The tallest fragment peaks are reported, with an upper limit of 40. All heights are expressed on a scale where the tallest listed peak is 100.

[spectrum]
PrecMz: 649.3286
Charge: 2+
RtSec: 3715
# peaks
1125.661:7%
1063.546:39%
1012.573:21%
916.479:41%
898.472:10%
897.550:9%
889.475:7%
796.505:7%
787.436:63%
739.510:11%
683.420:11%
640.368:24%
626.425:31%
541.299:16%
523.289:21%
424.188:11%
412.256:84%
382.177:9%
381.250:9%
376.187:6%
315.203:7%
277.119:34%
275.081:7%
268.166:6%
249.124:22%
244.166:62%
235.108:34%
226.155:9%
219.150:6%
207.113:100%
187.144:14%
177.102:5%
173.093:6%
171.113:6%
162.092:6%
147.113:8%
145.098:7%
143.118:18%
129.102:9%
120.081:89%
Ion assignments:
y1 +K 147.113
y2 +P 244.166
y3 +A 315.203
y4 +P 412.256
y5 +E 541.299
y6 +V 640.368
y7 +F 787.436
y8 +E 916.479
y9 +F 1063.546
b2 +SF 235.108
b3 +F 382.177
y1-18 129.102
y2-18 226.155
y5-18 523.289
y8-18 898.472
a2 207.113
internal FE-28 249.124
internal FE 277.119
internal EFV 376.187
internal FFE 424.188
imm. F 120.081
Candidate peptides:
  SFFEFVEPAPK [99%]
Mods: none
Formula: C64H88N12O17
Precursor mass error: +2.8 ppm
Intensity explained: 78%
Bonds covered: 9 of 10
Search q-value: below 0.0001
Measured neutral mass: 1296.643 Da
Order not shown by the fragments: S1-F2

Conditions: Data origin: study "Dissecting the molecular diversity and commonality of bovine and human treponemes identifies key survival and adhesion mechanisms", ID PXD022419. The sample: organism: Treponema phagedenis; material: cell pellet. Cleavage enzyme: trypsin. The experiment used Q Exactive as its mass spectrometer.